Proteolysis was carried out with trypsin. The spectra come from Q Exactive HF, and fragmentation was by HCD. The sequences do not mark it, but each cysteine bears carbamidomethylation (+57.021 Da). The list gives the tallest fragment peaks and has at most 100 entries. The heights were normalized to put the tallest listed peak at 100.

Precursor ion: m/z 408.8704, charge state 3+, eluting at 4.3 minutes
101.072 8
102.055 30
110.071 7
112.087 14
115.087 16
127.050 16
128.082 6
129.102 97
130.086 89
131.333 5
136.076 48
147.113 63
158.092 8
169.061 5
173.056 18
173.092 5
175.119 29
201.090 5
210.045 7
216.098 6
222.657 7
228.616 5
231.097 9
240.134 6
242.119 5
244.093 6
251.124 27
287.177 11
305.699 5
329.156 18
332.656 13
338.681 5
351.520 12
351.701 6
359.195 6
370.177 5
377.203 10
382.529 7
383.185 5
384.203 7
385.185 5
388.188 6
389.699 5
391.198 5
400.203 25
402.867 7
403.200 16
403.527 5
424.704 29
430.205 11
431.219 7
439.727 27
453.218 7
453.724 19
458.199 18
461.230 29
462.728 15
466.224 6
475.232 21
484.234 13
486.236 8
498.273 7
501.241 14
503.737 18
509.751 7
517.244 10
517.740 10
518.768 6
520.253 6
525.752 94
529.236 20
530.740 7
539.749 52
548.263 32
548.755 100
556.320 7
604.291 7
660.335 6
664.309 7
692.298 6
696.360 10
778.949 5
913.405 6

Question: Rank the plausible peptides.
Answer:
- GDREAYRTEK	0.99

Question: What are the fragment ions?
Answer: imm E 102.055, imm R-NH3 112.087, y1-H2O 129.102, y1-NH3 130.086, imm Y 136.076, y1 147.113, b2 173.056, b3 329.156, y8^3 351.520, y3-H2O 359.195, y3 377.203, y6^2 384.203, p-H2O^3 402.867, b7^2 424.704, a4 430.205, y7-H2O^2 439.727, b4 458.199, b8-H2O^2 466.224, b8^2 475.232, a5 501.241, internal-REAY 520.253, b5 529.236, b9-H2O^2 530.740, b9^2 539.749, a6 664.309, b6 692.298